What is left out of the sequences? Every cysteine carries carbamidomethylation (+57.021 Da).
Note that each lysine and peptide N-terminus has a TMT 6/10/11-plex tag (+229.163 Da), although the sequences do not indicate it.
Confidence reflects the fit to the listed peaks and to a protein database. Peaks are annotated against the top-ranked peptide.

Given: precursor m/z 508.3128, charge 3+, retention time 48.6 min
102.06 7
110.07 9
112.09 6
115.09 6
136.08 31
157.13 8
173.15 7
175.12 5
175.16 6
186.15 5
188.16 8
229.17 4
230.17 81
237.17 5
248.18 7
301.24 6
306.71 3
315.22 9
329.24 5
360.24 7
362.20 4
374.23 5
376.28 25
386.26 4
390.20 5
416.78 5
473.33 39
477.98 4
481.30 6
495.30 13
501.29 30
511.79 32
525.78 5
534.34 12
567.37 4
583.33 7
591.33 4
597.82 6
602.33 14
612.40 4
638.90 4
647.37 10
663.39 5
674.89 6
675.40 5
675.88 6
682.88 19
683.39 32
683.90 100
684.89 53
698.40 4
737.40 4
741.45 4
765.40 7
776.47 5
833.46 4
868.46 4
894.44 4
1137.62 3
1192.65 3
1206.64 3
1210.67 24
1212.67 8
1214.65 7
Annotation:
m/z 102.06: E immonium
m/z 230.17: whole tag
m/z 362.20: a1
m/z 374.23: b2++
m/z 376.28: y1
m/z 390.20: b1
m/z 495.30: b4++
m/z 534.34: y3
m/z 567.37: y6++
m/z 663.39: y4
m/z 776.47: y5
Candidates:
1) CKLEGTK: probable
Chemical formula: C58[13C]12H122N13[15N]3O18S
Precursor error: +0.5 ppm
Share of listed intensity explained: 22%
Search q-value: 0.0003
Source protein: SPARC (SPARCL1, A0A8P0PH25)
Location: 508-514
Organism: Canis lupus
Observed mass: 1521.917 Da
Order not shown by the fragments: G5-T6
Apparently also in the isolation window: VGDTYERPK (3+, m/z 508.29): b2 386.26, y2 473.33, b3 501.29, b4 602.33, b5 765.40, b6 894.44

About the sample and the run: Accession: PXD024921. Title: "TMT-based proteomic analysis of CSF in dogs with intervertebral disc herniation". Species sampled: Canis lupus familiaris. Sample details: material: cerebrospinal fluid; multiplexed groups: intervertebral disc herniation and healthy control, with pooled internal standard. Digestion of the proteins employed trypsin. MS/MS acquired on Q Exactive Plus.